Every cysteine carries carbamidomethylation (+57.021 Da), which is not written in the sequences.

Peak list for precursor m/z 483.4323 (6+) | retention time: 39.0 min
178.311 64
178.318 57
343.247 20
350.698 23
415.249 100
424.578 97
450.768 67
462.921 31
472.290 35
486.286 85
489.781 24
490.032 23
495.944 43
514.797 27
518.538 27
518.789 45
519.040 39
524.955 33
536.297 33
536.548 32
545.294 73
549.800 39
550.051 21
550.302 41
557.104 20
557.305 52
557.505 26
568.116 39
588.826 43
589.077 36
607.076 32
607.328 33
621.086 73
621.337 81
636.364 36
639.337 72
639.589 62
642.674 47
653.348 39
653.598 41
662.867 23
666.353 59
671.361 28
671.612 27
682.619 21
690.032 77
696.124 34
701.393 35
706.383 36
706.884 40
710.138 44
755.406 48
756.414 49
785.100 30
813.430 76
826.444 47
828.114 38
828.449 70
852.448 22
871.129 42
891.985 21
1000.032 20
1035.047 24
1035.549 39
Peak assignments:
350.70: y6++
343.25: z3+
472.29: z4+
755.41: z7+
826.44: z8+
662.87: z13++
706.38: z14++
813.43: z16++
642.67: z19+++
666.35: z20+++
690.03: z21+++
549.80: b11++
545.29: c5+
701.39: c6+
415.25: c7++
450.77: c8++
486.29: c9++
514.80: c10++
636.36: c12++
424.58: c12+++
462.92: c13+++
495.94: c14+++
524.96: c15+++
756.41: z7+H+
550.30: b11++ 13C
706.88: z14++ 13C
Proposed peptides:
- VAVEERKAAGSRDVSLAKADAAPDEKVL | firm
Mods: none
Share of listed intensity explained: 47%
Cleavages seen: 16 of 27
Protein: Polymeric immunoglobulin receptor (PIGR, P01833)
Protein positions: 560-587
Measured neutral mass: 2894.550 Da

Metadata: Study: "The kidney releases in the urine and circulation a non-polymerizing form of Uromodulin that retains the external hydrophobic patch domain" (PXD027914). Sample species: Homo sapiens. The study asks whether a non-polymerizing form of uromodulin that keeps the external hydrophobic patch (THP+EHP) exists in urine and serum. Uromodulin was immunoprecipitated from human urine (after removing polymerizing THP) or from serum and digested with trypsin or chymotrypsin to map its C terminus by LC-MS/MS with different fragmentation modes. Sample details: method: Orbitrap Fusion Lumos, chymotrypsin digest, EThcD. Proteolysis: chymotrypsin. Fragmentation type: EThcD.